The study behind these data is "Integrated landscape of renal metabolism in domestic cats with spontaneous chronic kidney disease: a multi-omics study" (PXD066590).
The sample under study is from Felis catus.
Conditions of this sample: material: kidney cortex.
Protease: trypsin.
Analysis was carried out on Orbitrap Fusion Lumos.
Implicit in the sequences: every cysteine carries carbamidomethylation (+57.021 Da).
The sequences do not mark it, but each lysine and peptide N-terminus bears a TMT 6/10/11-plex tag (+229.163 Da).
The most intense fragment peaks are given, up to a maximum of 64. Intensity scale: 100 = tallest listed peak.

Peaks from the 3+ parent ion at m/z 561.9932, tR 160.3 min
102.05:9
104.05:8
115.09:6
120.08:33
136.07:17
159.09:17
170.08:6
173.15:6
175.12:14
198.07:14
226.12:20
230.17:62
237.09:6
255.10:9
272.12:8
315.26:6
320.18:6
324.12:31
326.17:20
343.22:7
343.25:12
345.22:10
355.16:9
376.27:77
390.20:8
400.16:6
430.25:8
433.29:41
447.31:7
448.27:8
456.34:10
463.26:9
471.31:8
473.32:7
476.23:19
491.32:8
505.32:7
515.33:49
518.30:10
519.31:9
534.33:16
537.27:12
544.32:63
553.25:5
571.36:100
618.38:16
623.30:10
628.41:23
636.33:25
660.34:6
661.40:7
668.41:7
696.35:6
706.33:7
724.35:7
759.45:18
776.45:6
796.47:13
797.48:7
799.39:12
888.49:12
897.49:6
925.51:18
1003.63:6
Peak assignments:
| m/z | ion |
|---|---|
| 102.05 | Imm-E |
| 104.05 | Imm-M |
| 175.12 | y1 |
| 230.17 | whole tag |
| 315.26 | a1 |
| 326.17 | int. LDP |
| 343.25 | b1 |
| 345.22 | y3 |
| 355.16 | int. PQE |
| 456.34 | b2 |
| 515.33 | y5 |
| 571.36 | b3 |
| 628.41 | y6 |
| 668.41 | b4 |
| 759.45 | y7 |
| 796.47 | b5 |
| 888.49 | y8 |
| 925.51 | b6 |
Possible identities:
  LLDPQEMLGLLGR 0.99
Modifications: only the fixed ones
Formula: C72[13C]4H131N18[15N]O21S
Intensity explained: 39%
Bonds covered: 10 of 12
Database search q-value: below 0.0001
Protein: NADPH:adrenodoxin oxidoreductase, mitochondrial (FDXR, A0ABI8AL56)
Organism: Felis catus
Observed mass: 1682.958 Da
Residues whose order the peaks leave open: G9-L10, L11-G12